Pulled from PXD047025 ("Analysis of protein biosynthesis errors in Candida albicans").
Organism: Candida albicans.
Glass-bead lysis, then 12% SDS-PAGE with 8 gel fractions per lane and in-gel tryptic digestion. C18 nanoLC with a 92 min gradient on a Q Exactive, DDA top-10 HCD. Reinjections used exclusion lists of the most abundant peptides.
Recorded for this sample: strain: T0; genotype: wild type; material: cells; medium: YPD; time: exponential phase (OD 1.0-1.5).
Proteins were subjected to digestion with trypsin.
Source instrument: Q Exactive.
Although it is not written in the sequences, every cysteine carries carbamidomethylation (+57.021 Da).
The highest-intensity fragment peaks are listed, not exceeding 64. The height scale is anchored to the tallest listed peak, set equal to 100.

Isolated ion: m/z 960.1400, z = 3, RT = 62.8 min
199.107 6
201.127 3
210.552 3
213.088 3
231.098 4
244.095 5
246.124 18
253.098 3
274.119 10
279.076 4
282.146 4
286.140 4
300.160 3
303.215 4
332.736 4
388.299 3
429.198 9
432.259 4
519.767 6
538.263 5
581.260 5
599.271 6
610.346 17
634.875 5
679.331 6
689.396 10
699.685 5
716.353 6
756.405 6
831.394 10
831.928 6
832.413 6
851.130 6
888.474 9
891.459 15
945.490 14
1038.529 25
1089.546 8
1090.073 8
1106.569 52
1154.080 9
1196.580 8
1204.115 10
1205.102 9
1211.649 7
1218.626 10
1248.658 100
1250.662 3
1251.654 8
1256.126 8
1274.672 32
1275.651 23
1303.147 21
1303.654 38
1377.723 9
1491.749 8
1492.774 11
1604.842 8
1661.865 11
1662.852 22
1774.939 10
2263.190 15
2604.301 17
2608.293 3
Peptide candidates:
  SWPTTESTVDLGLNEPIFSDEKEKR	99%
Molecular formula: C126H196N32O45 | Theoretical neutral mass: 2877.4032 Da | Bonds covered: 14 of 24 | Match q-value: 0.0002 | Source protein: Mitochondrial 37S ribosomal protein MRPS17 (CAALFM_C400660WA, Q59SJ6) | Precursor neutral mass: 2877.398 Da | Order not fixed by the main ion series: S1-W2, P3-T4, T5-V9, P16-I17, S19-D20, E21-K22, K24-R25
Identified fragments: 303.215 y2; 432.259 y3; 689.396 y5; 891.459 y7; 1038.529 y8; 519.767 y8(2+); 1248.658 y10; 1377.723 y11; 1491.749 y12; 1604.842 y13; 1661.865 y14; 1774.939 y15; 945.490 y16(2+); 1204.115 y21(2+); 1303.147 y23(2+); 274.119 b2; 246.124 a2; 286.140 int(DLG); 429.198 int(PTTE); 1303.654 y23(2+) isotope